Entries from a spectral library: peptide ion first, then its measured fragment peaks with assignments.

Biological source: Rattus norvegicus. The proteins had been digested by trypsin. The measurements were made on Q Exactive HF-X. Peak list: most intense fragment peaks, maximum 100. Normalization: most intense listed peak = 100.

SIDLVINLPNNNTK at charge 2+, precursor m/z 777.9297
200.140	3	?
201.120	36	b2
202.130	2	?
211.140	2	?
212.100	3	?
213.160	6	int(LV)
227.170	4	?
228.130	8	?
229.090	2	?
229.120	20	int(ID)
230.120	2	?
244.170	2	?
248.160	3	y2
255.170	3	?
263.110	4	?
268.170	2	?
269.190	2	?
282.180	3	?
296.200	2	?
297.150	2	?
298.140	5	b3-H2O
300.190	3	?
306.160	2	?
315.170	2	?
316.150	100	b3
325.190	2	?
326.140	5	?
327.200	5	int(VIN)
328.190	14	?
341.220	3	int(INL)
342.200	3	int(IDL)
345.180	2	y3-NH3
362.200	7	y3
369.220	1	?
370.200	5	?
383.230	3	?
384.210	3	?
395.270	2	?
397.210	11	?
401.240	16	a4
411.220	10	b4-H2O
415.220	8	?
423.160	2	?
429.230	34	b4
429.300	2	?
430.240	4	?
440.190	8	int(PNNN)
440.290	1	?
441.280	3	?
456.250	1	?
459.220	4	y4-NH3
476.250	9	y4
482.300	3	?
483.280	4	?
498.250	1	?
500.310	7	a5
510.290	13	b5-H2O
511.300	2	?
518.300	2	?
523.230	2	?
524.210	2	?
526.250	2	?
528.300	13	b5
529.310	3	?
541.240	5	?
559.250	2	?
573.270	3	y5-NH3
590.290	6	y5
635.300	2	?
639.340	2	?
652.300	4	?
653.300	5	?
668.410	2	?
669.330	7	y6-H2O
670.320	21	y6-NH3
687.340	94	y6
768.360	2	?
782.420	3	y7-H2O
783.400	4	y7-NH3
800.430	20	y7
802.420	1	?
810.410	2	?
846.420	2	?
868.510	3	b8
876.460	1	?
881.430	1	?
897.450	7	y8-NH3
914.470	27	y8
916.490	2	?
925.450	3	?
927.440	2	?
975.480	2	?
976.490	2	?
1010.530	7	y9-NH3
1021.490	1	?
1027.550	37	y9
1038.530	3	?
1109.600	3	y10-NH3
1126.630	11	y10
1354.740	3	y12
Confidence in the match: almost certain, 99%